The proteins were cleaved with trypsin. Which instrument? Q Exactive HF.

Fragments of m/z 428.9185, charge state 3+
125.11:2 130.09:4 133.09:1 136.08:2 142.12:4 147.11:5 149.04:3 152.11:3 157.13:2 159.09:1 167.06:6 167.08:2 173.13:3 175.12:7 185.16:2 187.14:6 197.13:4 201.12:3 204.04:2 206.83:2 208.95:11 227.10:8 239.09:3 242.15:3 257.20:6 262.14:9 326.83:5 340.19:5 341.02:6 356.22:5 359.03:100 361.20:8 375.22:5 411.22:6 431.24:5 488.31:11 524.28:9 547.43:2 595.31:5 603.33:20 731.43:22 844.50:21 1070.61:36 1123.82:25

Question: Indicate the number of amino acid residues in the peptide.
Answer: A total of 11 residues.

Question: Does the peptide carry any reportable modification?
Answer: Negative.

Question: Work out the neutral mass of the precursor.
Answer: It comes to 1283.734 Da, via (m/z − 1.00728) × 3.

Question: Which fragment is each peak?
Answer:
1070.61 → y9
731.43 → y6
844.50 → y7
603.33 → y5
488.31 → y4
262.14 → y2
187.14 → a2
375.22 → y3
147.11 → y1
340.19 → internal-PEL
197.13 → b2-H2O
130.09 → y1-NH3

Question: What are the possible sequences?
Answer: LTPELKDLLDK
Certainty: 99%
Close rivals: none close